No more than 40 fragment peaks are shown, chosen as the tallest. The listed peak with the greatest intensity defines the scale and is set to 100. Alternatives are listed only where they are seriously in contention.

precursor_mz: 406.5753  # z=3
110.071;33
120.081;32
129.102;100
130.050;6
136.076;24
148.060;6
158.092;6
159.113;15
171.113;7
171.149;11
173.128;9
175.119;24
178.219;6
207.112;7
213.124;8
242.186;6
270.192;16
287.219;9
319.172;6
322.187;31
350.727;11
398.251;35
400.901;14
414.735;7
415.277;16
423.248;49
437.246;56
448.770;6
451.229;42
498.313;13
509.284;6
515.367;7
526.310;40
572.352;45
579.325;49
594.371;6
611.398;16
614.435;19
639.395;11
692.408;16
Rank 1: RLQQLKEFR
Assignment confidence: 99%
Elemental formula: C54H92N18O14
Monoisotopic mass: 1216.7040 Da
Error: +0.0 ppm
Protein: Threonine--tRNA ligase 1, cytoplasmic (TARS1, P26639)
Location: 707-715
Taxon: Homo sapiens
Precursor neutral mass: 1216.704 Da
Residues the ladder does not order: R1-L2
Peak labels: 175.119 is y1 | 322.187 is y2 | 451.229 is y3 | 579.325 is y4 | 692.408 is y5 | 270.192 is b2 | 398.251 is b3 | 526.310 is b4 | 639.395 is b5 | 448.770 is b7++ | 158.092 is y1-NH3 | 509.284 is b4-NH3 | 498.313 is a4 | 611.398 is a5 | 400.901 is p-NH3+++ | 120.081 is immonium F

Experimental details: The analysed material came from Homo sapiens. Sample details: extract: HLA-I bound peptides (immunoprecipitation). Sample preparation did not include digestion with a protease. Fragmentation by HCD; spectra measured on Orbitrap Fusion Lumos.